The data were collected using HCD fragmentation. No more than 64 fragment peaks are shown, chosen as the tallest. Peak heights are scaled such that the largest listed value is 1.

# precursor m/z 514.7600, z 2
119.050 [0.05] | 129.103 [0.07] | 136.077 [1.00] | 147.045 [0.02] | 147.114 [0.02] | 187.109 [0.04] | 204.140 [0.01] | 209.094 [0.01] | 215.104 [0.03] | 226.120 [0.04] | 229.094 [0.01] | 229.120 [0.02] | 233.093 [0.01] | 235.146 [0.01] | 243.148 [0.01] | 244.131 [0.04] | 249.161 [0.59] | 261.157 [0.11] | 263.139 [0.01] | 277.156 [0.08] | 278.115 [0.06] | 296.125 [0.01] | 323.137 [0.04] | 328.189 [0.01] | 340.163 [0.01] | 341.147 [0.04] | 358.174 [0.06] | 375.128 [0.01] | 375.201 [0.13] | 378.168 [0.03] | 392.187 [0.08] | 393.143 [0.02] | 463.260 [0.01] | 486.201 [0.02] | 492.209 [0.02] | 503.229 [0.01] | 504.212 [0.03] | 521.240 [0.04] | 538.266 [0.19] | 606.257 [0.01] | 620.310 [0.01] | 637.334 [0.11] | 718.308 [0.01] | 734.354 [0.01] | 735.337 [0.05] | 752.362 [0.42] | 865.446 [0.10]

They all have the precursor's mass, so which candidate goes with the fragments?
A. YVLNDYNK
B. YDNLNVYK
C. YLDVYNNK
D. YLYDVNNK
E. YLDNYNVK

Candidate C. b and y ions matched to peaks: 4 for A, 3 for B, 9 for C, 6 for D and 6 for E.

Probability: 99%
Peak identities: 129.103 is y1-H2O; 136.077 is immonium Y; 147.114 is y1; 187.109 is DV-CO internal; 215.104 is DV internal; 229.094 is NN internal; 229.120 is LD internal; 235.146 is VY-CO internal; 243.148 is y2-H2O; 244.131 is y2-NH3; 249.161 is a2; 261.157 is y2; 263.139 is VY internal; 277.156 is b2; 278.115 is YN internal; 328.189 is LDV internal; 358.174 is y3-NH3; 375.201 is y3; 378.168 is DVY internal; 392.187 is b3; 492.209 is DVYN internal; 521.240 is y4-NH3; 538.266 is y4; 620.310 is y5-NH3; 637.334 is y5; 734.354 is y6-H2O; 735.337 is y6-NH3; 752.362 is y6; 865.446 is y7